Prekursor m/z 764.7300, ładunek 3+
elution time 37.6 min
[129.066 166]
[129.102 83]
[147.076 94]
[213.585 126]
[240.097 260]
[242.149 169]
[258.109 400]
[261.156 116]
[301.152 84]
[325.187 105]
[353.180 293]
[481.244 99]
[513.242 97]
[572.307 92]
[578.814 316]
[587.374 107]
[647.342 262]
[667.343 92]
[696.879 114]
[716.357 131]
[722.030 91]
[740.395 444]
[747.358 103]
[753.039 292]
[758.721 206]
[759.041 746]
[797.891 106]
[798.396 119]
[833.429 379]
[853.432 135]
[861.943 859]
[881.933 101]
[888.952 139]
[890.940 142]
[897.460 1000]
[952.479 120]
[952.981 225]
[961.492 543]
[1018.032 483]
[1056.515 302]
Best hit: EQLQAGWSVHPGAQTDRQRK, confident, 99%
Cleavages seen: 10 of 19 | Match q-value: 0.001 | From protein: Rabphilin-3A (Rph3a, P47708) | Neutral mass: 2291.168 Da
Fragment ions: 129.07 = int(AG); 129.10 = y1-18; 240.10 = b2-18; 242.15 = int(QL); 258.11 = b2; 301.15 = int(AQT); 353.18 = b3-18; 481.24 = b4-18; 578.81 = y10(2+); 587.37 = y4; 647.34 = y11(2+); 696.88 = y12(2+); 740.40 = y13(2+); 758.72 = prec-18(3+); 833.43 = y14(2+); 853.43 = y15-17(2+); 861.94 = y15(2+); 888.95 = y16-17(2+); 897.46 = y16(2+); 952.48 = y17-18(2+); 952.98 = y17-17(2+); 961.49 = y17(2+); 1018.03 = y18(2+)

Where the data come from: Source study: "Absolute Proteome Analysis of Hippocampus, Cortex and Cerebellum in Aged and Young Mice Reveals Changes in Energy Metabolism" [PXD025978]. The sample comes from Mus musculus. Sample details: strain: C57BL/10J; extract: SDS lysate, MED FASP LysC and trypsin digest. The peptides come from proteins digested with trypsin. Setup: Q Exactive HF, HCD.